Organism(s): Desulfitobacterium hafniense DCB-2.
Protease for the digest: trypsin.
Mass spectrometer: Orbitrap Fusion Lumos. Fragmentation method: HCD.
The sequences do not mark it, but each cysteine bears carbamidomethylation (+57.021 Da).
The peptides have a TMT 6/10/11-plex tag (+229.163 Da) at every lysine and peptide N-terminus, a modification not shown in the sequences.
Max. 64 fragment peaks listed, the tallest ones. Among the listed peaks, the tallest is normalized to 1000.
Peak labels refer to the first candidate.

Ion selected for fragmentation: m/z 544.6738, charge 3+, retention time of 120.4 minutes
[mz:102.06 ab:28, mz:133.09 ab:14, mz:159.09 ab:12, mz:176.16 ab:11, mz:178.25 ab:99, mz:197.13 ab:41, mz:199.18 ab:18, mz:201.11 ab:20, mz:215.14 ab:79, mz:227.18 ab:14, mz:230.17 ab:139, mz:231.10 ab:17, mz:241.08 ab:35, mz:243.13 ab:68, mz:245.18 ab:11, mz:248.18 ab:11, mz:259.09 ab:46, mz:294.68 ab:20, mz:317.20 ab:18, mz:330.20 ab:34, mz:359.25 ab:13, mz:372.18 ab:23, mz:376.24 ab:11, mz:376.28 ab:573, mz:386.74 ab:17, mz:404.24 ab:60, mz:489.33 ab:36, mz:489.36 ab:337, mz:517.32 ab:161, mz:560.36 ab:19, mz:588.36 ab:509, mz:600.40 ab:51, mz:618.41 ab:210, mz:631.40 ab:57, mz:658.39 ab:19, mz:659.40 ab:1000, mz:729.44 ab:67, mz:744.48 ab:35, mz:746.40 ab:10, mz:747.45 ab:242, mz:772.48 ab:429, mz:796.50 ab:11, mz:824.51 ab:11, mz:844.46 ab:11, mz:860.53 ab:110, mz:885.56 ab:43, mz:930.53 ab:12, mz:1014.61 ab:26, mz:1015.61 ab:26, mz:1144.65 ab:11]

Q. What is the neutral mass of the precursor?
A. (m/z − 1.00728) × 3 = 1631.000 Da.

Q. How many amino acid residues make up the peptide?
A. Residues: 11.

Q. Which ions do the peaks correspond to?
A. 376.28 is y1, 489.36 is y2, 245.18 is y2 2+, 618.41 is y3, 747.45 is y4, 860.53 is y5, 317.20 is b1, 404.24 is b2, 517.32 is b3, 588.36 is b4, 659.40 is b5, 772.48 is b6, 885.56 is b7, 1014.61 is b8, 359.25 is y1-NH3, 600.40 is y3-H2O, 729.44 is y4-H2O, 376.24 is a2, 489.33 is a3, 560.36 is a4, 631.40 is a5, 744.48 is a6, 199.18 is int(IL-CO), 215.14 is int(LE-CO), 227.18 is int(IL), 231.10 is int(EE-CO), 241.08 is int(EE-H2O), 243.13 is int(LE), 259.09 is int(EE), 372.18 is int(LEE), 102.06 is E immonium, 230.17 is tag ion, 1015.61 is b8 M+1

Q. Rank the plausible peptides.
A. SSIAAILEEIK
Chance of being right: 99%
Alternative assignments: n/a